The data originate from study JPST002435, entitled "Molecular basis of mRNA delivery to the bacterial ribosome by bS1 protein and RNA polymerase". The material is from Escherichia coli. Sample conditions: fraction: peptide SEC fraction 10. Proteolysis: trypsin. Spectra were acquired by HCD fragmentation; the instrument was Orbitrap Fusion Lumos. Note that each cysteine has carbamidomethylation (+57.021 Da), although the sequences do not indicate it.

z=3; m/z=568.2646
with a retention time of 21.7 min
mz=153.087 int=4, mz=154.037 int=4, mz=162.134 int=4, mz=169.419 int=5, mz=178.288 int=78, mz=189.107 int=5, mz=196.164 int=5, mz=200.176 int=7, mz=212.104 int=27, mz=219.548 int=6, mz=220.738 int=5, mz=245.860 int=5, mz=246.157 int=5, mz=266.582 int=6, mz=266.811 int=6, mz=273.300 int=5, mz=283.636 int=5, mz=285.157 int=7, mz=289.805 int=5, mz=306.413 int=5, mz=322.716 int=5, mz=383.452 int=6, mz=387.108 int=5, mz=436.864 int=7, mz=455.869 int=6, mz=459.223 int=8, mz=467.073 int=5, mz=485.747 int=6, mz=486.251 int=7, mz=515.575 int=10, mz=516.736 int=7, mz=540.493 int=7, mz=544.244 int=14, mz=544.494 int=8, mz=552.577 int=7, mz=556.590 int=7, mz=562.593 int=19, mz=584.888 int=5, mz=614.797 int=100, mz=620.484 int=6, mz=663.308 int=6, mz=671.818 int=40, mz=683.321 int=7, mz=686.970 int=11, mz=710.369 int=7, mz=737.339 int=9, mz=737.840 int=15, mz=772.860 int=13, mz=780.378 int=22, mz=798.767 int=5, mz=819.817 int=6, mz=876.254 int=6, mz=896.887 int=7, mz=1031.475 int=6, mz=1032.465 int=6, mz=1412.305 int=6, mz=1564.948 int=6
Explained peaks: 212.104 = b3-H2O | 459.223 = y9++ | 515.575 = y15+++ | 516.736 = y10++ | 562.593 = precursor-NH3+++ | 614.797 = y12++ | 663.308 = y13-NH3++ | 671.818 = y13++ | 683.321 = y7 | 737.339 = y14++ | 737.840 = y14++ isotope | 772.860 = y15++ | 780.378 = y8 | 1032.465 = y10
Suggested sequence: GTAMNPVDHPHGGGE[Methyl]GR - toss-up; GTAMNPVDHPHGGGEGR[Methyl] - long shot
Same sequence; the site is what is uncertain.
Species: Escherichia coli